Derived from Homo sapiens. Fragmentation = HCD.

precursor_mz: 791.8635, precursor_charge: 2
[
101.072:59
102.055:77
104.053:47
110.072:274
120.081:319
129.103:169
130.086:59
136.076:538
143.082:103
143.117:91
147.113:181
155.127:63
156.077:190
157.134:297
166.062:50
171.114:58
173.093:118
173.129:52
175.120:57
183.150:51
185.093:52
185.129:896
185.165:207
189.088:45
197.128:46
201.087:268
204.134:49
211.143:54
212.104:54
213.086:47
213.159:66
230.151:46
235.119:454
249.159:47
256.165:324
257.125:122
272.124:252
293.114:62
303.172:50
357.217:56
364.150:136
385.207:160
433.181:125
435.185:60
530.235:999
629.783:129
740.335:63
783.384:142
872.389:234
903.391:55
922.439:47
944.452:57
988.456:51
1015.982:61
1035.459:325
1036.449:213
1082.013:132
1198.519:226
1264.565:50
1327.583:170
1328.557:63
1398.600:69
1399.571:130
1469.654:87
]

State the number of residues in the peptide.
The peptide has 13 residues.

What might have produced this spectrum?
IAAEYYDNLPHYN
Reliability: 0.99

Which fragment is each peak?
- 102.055: imm E
- 110.072: imm H
- 136.076: imm Y
- 143.082: int. AA
- 157.134: a2
- 173.093: int. AE-CO
- 183.150: int. LP-CO
- 185.129: b2
- 201.087: int. AE
- 211.143: int. LP
- 235.119: int. PH
- 256.165: b3
- 272.124: int. AAE
- 293.114: int. EY
- 364.150: int. AEY
- 385.207: b4
- 433.181: y3
- 435.185: int. AAEY
- 530.235: y4
- 740.335: y6-NH3
- 872.389: y7
- 1035.459: y8
- 1036.449: b9-NH3
- 1198.519: y9
- 1398.600: y11
- 1469.654: y12

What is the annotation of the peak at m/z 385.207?
The m/z 385.207 peak is b4, meaning the first 4 residues (IAAE), charge 1+.

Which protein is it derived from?
Sphingolipid delta(4)-desaturase DES1 (DEGS1, O15121), residues 279 to 291.